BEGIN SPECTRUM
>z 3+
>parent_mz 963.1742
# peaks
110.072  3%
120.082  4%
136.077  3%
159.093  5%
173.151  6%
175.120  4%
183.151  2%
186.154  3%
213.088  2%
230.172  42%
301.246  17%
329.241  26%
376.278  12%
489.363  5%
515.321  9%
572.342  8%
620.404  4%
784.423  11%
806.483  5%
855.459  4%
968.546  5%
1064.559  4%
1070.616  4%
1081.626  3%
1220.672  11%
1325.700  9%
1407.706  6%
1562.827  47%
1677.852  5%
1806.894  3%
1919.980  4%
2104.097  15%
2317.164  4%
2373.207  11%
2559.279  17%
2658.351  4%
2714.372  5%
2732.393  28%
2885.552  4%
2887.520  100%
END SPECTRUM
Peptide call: (tmt)-VWGPDALIEDGIGDREEWMLK(tmt)
Chance of being right: 99%
Monoisotopic mass: 2886.4992 Da; Error: +0.6 ppm; Matched intensity: 82%; Bonds covered: 15 of 20; Protein: Arginine/lysine/ornithine decarboxylase (ldcC, Q0K7L5); Organism: Cupriavidus necator; Measured neutral mass: 2886.501 Da; Residues whose order the peaks leave open: P4-D5, G11-D14
Peak assignments: 159.093: imm W | 213.088: internal PD | 230.172: whole tag | 301.246: a_1 | 329.241: b_1 | 376.278: y_1 | 489.363: y_2 | 515.321: b_2 | 572.342: b_3 | 620.404: y_3 | 784.423: b_5 | 806.483: y_4 | 855.459: b_6 | 968.546: b_7 | 1064.559: y_6 | 1081.626: b_8 | 1220.672: y_7 | 1325.700: b_10 | 1562.827: y_11 | 1677.852: y_12 | 1806.894: y_13 | 1919.980: y_14 | 2104.097: y_16 | 2373.207: y_19 | 2559.279: y_20 | 2887.520: precursor

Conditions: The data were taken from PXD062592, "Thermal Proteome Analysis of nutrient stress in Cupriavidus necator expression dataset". Source organism: Cupriavidus necator H16. Experimental condition: strain: H16; material: cells. Digestion protease: trypsin. Note that the instrument was Q Exactive. These are deconvoluted peaks, so an ion of higher charge, the precursor included, can appear at its 1+ m/z.